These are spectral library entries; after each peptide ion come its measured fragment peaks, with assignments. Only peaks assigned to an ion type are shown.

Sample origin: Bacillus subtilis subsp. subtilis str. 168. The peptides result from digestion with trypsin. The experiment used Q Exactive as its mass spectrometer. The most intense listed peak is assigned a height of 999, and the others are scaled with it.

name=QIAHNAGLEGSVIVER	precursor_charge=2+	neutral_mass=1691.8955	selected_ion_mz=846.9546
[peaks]
- 110.07 : 484 immonium H
- 129.07 : 45 AG internal
- 175.12 : 387 y1
- 181.11 : 96 AH-CO internal
- 209.10 : 251 AH internal
- 214.16 : 304 a2
- 224.14 : 77 b2-H2O
- 225.12 : 35 b2-NH3
- 242.15 : 175 b2
- 252.11 : 138 HN internal
- 295.18 : 144 b3-H2O
- 304.16 : 103 y2
- 313.19 : 100 b3
- 323.15 : 120 AHN internal
- 386.20 : 22 y3-NH3
- 394.19 : 35 AHNA internal
- 403.23 : 181 y3
- 422.25 : 57 a4
- 432.24 : 71 b4-H2O
- 433.22 : 269 b4-NH3
- 450.25 : 117 b4
- 516.32 : 79 y4
- 536.30 : 26 a5
- 546.28 : 67 b5-H2O
- 547.26 : 293 b5-NH3
- 564.29 : 132 b5
- 615.39 : 44 y5
- 617.32 : 36 b6-H2O
- 618.30 : 174 b6-NH3
- 635.32 : 65 b6
- 675.32 : 62 b7-NH3
- 682.36 : 33 y13-NH3^2
- 759.43 : 323 y7
- 788.41 : 58 b8-NH3
- 837.95 : 633 parent-H2O^2
- 888.48 : 300 y8
- 917.45 : 22 b9-NH3
- 1001.56 : 146 y9
- 1058.58 : 649 y10
- 1061.51 : 25 b11-NH3
- 1129.62 : 671 y11
- 1226.64 : 43 y12-NH3
- 1243.67 : 999 y12
- 1380.73 : 652 y13
- 1451.76 : 224 y14
- 1692.91 : 436 parent
How sure: almost certain, 99%

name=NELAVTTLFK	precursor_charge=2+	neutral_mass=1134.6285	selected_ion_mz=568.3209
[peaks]
- 102.06 : 349 immonium E
- 120.08 : 450 immonium F
- 129.10 : 326 y1-H2O
- 130.09 : 113 y1-NH3
- 143.12 : 98 AV-CO internal
- 147.11 : 273 y1
- 157.13 : 121 LA-CO internal
- 171.11 : 101 AV internal
- 185.13 : 125 LA internal
- 201.12 : 85 VT internal
- 215.14 : 116 TL internal
- 216.10 : 981 a2
- 226.08 : 468 b2-H2O
- 227.07 : 52 b2-NH3
- 244.09 : 999 b2
- 294.18 : 312 y2
- 339.17 : 56 b3-H2O
- 340.15 : 132 b3-NH3
- 357.18 : 301 b3
- 407.26 : 146 y3
- 508.31 : 86 y4
- 609.36 : 280 y5
- 708.44 : 254 y6
- 729.37 : 95 b7
- 779.46 : 638 y7
- 892.56 : 294 y8
How sure: almost certain, 99%

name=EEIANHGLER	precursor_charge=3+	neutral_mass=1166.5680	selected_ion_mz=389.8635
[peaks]
- 102.06 : 172 a1
- 110.07 : 579 immonium H
- 112.09 : 51 immonium R-NH3
- 157.13 : 103 IA-CO internal
- 158.09 : 84 y1-NH3
- 171.11 : 20 GL internal
- 175.12 : 718 y1
- 185.13 : 86 IA internal
- 186.09 : 60 AN internal
- 224.11 : 33 NH-CO internal
- 231.10 : 162 a2
- 241.08 : 210 b2-H2O
- 252.11 : 88 NH internal
- 259.09 : 51 b2
- 304.16 : 66 y2
- 323.15 : 62 ANH internal
- 354.17 : 33 b3-H2O
- 363.19 : 81 y6^2
- 417.25 : 90 y3
- 455.25 : 35 y8^2
- 474.27 : 999 y4
- 611.33 : 680 y5
- 708.35 : 94 y6-NH3
- 725.37 : 83 y6
- 779.38 : 176 y7-NH3
- 796.41 : 237 y7
How sure: almost certain, 99%

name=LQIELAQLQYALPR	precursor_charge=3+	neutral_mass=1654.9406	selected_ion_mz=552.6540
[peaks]
- 101.07 : 545 immonium Q
- 102.06 : 306 immonium E
- 136.08 : 686 immonium Y
- 175.12 : 188 y1
- 200.10 : 222 AQ internal
- 207.11 : 132 YA-CO internal
- 215.14 : 204 IE-CO internal
- 225.12 : 164 b2-NH3
- 235.11 : 54 YA internal
- 242.15 : 602 b2
- 243.13 : 213 IE internal
- 255.15 : 255 y2-NH3
- 272.17 : 329 y2
- 355.24 : 94 b3
- 356.22 : 93 IEL internal
- 385.26 : 173 y3
- 456.30 : 585 y4
- 484.28 : 184 b4
- 597.37 : 128 b5
- 619.36 : 999 y5
- 668.40 : 126 b6
- 730.39 : 116 y6-NH3
- 747.42 : 497 y6
- 796.47 : 86 b7
- 860.51 : 230 y7
How sure: almost certain, 99%